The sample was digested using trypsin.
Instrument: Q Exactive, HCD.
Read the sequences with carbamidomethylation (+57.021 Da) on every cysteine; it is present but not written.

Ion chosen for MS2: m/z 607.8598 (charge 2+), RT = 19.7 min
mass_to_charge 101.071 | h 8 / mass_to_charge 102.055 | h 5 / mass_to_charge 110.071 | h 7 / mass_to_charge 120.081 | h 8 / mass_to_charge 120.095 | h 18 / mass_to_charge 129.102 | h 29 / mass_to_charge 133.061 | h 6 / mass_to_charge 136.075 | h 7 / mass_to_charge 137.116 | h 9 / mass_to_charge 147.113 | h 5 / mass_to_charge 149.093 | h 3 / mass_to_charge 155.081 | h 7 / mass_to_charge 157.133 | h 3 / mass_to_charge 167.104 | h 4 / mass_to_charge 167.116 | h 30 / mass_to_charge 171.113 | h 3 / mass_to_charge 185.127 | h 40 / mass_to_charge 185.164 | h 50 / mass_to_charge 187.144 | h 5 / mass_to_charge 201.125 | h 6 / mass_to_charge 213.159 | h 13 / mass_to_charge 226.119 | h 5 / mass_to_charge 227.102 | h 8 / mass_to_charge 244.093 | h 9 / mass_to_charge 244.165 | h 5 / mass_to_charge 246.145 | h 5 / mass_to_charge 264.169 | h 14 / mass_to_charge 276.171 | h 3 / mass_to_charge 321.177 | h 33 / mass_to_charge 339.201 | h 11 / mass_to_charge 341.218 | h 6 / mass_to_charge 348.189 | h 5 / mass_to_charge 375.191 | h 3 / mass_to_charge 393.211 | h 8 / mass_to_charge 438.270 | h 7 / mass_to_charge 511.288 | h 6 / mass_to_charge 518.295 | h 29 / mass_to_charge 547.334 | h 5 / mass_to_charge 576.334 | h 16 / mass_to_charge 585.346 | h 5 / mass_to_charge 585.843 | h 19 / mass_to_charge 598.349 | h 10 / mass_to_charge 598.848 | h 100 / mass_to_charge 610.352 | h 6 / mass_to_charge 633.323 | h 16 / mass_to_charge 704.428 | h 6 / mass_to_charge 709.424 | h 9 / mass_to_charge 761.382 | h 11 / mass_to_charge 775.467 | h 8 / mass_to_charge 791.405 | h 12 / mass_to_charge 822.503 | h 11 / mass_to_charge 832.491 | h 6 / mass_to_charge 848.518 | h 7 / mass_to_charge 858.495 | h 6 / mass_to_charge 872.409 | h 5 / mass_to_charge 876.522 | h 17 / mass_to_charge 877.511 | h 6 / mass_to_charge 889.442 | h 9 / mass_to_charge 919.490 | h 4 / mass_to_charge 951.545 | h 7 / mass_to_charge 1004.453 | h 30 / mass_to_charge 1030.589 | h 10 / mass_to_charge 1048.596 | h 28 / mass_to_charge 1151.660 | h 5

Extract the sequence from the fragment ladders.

With a charge of 2+, the precursor at m/z 607.8598 amounts to 1213.705 Da as a neutral molecule.

y series, read from the C-terminus, starting from water plus a proton (19.018):
y1 185.127: +166.109 = R(+10.01)
y3 339.201: +154.074 = possibly G + P
y5 511.288: +172.087 = possibly A + T
y6 610.352: +99.064 = V
y7 709.424: +99.072 = V
y8 822.503: +113.079 = L/I
y9 951.545: +129.042 = E
y10 1048.596: +97.051 = P
How far from the last y ion to MH+? 166.12 = R(+10.01)

The b ions, taken from the N-terminus, build up from a proton (1.007):
b? 264.169: +263.162 = a gap, left open
b? 393.211: +129.042 = E
b? 704.428: +311.217 = a gap, left open
b? 775.467: +71.039 = A
b? 876.522: +101.055 = T
b? 1030.589: +154.067 = possibly G + P
Last b ion to MH+ minus water: 166.11 = R(+10.01)

Putting the steps together: R(+10)PELVVAT<154.067>R(+10). This is not a full sequence. Leu and Ile weigh the same, so both are written L.

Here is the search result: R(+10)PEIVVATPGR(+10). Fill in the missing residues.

154.067: PG, 154.074 by calculation
Calculated mass 1213.705 Da; observed 1213.705 Da.

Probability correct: 0.99
Fragment assignments:
immonium E 102.055
y1-H2O 167.116
y1 185.127
b2 264.169
y3 339.201
b3 393.211
y5 511.288
prec-H2O++ 598.848
y6 610.352
b6 704.428
y7 709.424
b7 775.467
y8 822.503
a8 848.518
b8-H2O 858.495
b8 876.522
y9 951.545
b10 1030.589
y10 1048.596